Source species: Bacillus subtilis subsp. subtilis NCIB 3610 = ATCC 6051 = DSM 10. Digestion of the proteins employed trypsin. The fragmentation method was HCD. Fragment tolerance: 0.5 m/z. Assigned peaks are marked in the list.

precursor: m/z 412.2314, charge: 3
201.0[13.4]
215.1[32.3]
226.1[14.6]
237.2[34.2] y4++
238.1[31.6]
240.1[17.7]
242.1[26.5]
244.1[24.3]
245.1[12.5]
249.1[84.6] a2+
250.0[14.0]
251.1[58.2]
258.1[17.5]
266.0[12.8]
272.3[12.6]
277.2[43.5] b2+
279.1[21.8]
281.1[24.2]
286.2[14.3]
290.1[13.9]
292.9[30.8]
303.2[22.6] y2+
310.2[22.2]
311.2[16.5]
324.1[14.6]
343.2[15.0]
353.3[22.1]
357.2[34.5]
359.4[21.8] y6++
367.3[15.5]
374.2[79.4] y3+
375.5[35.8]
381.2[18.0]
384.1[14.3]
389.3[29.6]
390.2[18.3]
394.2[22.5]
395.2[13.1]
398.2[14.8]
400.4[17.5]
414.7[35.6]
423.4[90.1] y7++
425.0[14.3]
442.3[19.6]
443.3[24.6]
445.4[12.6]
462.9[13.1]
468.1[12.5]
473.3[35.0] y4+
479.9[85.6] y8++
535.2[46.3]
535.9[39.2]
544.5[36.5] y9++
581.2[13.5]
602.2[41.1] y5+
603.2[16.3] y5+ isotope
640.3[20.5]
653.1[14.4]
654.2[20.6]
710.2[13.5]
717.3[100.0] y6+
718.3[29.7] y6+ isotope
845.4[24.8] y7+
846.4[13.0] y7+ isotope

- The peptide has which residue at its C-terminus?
  Arginine, written R.

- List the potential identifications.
  FEIKDEVAKR
Confidence: 99%

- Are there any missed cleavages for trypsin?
  missed=2; after K4 and K9.

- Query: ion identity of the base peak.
  The m/z 717.3 peak is y6+, meaning the last 6 residues (DEVAKR), charge 1+.